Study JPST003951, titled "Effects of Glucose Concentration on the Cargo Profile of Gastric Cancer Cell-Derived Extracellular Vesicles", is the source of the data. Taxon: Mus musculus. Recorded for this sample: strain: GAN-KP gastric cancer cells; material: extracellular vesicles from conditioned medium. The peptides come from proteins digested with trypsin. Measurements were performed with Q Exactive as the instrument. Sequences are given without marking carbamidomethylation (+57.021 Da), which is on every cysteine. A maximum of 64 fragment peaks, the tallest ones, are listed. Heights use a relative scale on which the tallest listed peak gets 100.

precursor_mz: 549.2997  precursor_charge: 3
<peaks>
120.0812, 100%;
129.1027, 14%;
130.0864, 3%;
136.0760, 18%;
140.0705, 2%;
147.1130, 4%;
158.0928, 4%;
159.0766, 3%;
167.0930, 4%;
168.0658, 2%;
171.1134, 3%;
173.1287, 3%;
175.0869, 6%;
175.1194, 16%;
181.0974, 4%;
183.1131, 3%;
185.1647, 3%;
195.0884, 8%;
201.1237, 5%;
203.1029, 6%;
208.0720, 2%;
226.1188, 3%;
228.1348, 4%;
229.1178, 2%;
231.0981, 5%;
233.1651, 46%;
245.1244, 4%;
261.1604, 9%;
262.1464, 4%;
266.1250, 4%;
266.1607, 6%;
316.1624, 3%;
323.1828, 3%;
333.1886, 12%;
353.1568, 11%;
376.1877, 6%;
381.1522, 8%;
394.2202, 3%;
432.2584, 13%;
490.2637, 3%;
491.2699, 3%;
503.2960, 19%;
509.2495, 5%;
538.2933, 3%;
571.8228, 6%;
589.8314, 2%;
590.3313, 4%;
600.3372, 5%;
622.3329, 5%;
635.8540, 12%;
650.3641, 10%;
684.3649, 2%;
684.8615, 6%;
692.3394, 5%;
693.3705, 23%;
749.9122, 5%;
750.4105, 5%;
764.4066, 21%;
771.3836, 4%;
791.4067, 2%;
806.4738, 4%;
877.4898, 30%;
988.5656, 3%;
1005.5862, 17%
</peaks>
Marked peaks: immonium F = 120.0812 | y(1)-NH3 = 158.0928 | internal AS = 159.0766 | internal GH-CO = 167.0930 | internal AV = 171.1134 | y(1) = 175.1194 | internal GH = 195.0884 | internal LD-CO = 201.1237 | internal LN = 228.1348 | internal LD = 229.1178 | a(2) = 233.1651 | y(2)-NH3 = 245.1244 | b(2) = 261.1604 | internal AGH = 266.1250 | internal HK = 266.1607 | y(3)-NH3 = 316.1624 | internal GHK = 323.1828 | y(3) = 333.1886 | b(3) = 376.1877 | internal DAGH = 381.1522 | internal AGHK = 394.2202 | y(4) = 432.2584 | y(5) = 503.2960 | y(10)(2+) = 571.8228 | y(11)(2+) = 600.3372 | y(12)(2+) = 635.8540 | y(6) = 650.3641 | b(13)-NH3(2+) = 684.3649 | y(13)-NH3(2+) = 684.8615 | y(13)(2+) = 693.3705 | y(14)(2+) = 749.9122 | y(14)(2+) M+1 = 750.4105 | y(7) = 764.4066 | y(8) = 877.4898 | y(9)-NH3 = 988.5656 | y(9) = 1005.5862
Matches: {"FLDAGHKLNFAVASR": "99%"}
Precursor error: +2.2 ppm; Bonds covered: 13 of 14; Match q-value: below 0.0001; Organism: Mus musculus